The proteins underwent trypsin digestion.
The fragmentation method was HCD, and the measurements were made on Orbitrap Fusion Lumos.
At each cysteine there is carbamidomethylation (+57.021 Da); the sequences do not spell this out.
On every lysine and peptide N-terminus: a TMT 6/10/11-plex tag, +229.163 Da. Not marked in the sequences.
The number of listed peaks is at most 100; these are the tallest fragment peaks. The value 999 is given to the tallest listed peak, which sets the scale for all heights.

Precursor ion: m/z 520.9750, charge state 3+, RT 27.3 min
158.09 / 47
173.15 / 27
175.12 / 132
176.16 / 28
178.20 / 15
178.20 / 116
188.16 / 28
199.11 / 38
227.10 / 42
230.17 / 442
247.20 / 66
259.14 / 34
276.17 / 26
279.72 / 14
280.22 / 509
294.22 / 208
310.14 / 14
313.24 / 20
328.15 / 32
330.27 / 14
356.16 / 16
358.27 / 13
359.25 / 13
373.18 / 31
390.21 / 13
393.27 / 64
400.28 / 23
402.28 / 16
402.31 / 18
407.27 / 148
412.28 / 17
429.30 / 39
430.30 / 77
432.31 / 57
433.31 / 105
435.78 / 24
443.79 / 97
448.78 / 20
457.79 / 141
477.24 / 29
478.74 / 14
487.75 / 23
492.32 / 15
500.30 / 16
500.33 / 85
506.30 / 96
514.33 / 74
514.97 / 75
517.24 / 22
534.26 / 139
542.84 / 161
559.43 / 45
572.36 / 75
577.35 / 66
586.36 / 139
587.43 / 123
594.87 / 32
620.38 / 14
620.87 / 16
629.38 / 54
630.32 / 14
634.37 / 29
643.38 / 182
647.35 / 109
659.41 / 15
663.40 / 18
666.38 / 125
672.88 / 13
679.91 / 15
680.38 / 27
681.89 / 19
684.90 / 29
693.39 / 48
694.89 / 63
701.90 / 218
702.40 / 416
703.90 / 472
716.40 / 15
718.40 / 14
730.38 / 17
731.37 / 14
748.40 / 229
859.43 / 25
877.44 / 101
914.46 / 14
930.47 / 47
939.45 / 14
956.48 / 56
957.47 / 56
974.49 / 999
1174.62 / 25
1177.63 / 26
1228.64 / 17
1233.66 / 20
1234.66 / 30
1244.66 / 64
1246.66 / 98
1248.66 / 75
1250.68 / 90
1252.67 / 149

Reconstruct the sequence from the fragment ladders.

The precursor sits at m/z 520.9750 with charge 3+, so the neutral mass is 1559.903 Da.

y-ion ladder, read starting at the C-terminus, from H2O plus a proton (19.018):
y1 175.12: +156.10 = R
y2 276.17: +101.05 = T
y3 390.21: +114.04 = N
y4 477.24: +87.03 = S
y5 534.26: +57.02 = G
y6 647.35: +113.09 = L/I
y7 748.40: +101.05 = T
y8 877.44: +129.04 = E
y9 974.49: +97.05 = P
Mass difference, last y ion to MH+: 586.42 = K(+229.16) with the terminal +229.16

Sequence matched: KPETLGSNTR (theoretical mass 1559.904 Da). The ladders do not distinguish L from I.

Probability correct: 99%
Fragment ions:
* 974.49 = y9
* 230.17 = intact tag
* 748.40 = y7
* 294.22 = b1²⁺
* 643.38 = b8²⁺
* 542.84 = b6²⁺
* 407.27 = b3²⁺
* 457.79 = b4²⁺
* 534.26 = y5
* 586.36 = b7²⁺
* 175.12 = y1
* 587.43 = b1
* 647.35 = y6
* 877.44 = y8
* 514.97 = parent-H2O³⁺
* 514.33 = b5²⁺
* 577.35 = b7-H2O²⁺
* 957.47 = y9-NH3
* 956.48 = y9-H2O
* 158.09 = y1-NH3
* 559.43 = a1
* 227.10 = int(PE)
* 199.11 = int(PE-CO)
* 259.14 = y2-NH3
* 328.15 = int(PET)
* 373.18 = y3-NH3
* 634.37 = b8-H2O²⁺
* 477.24 = y4
* 684.90 = b9-H2O²⁺
* 276.17 = y2
* 859.43 = y8-H2O
* 487.75 = y9²⁺
* 517.24 = y5-NH3
* 448.78 = b4-H2O²⁺
* 730.38 = y7-H2O
* 630.32 = y6-NH3
* 731.37 = y7-NH3
* 478.74 = y9-H2O²⁺
* 310.14 = int(PET-H2O)
* 390.21 = y3